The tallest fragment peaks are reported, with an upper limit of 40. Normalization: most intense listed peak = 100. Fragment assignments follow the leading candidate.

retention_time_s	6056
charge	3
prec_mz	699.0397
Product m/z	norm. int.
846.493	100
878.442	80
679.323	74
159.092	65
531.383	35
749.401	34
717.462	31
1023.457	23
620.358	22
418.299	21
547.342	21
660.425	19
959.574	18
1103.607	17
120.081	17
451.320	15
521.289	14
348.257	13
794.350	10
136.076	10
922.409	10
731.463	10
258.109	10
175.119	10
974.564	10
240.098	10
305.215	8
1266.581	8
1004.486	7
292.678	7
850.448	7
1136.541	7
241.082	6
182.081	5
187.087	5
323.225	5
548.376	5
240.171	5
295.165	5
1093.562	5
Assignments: 120.08 = F immonium | 175.12 = y1 | 305.22 = cleaved tag | 418.30 = b1 | 547.34 = b2 | 660.43 = b3 | 679.32 = y5 | 731.46 = b4 | 794.35 = y6 | 846.49 = b5 | 922.41 = y7 | 959.57 = b6 | 1023.46 = y8 | 1136.54 = y9
Candidate peptides:
#1 (tmtpro)-LELADLLTQDPEMFR | 0.99
Chemical formula: C87[13C]7H152N20[15N]2O29S
Monoisotopic mass: 2094.0992 Da
Intensity explained: 44%
Backbone bonds with an ion: 11 of 14
Precursor neutral mass: 2094.097 Da
Stretches of unproven order: P11-F14

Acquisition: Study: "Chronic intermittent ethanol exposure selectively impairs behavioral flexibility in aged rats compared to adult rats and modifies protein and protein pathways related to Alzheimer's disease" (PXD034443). Sampled organism(s): Rattus norvegicus. Sample conditions: material: hippocampus; time: aged (70 weeks old at start); tmt mix: ethanol gavage and water gavage rats; fraction: 3. The proteins had been digested by trypsin. The data come from Q Exactive HF.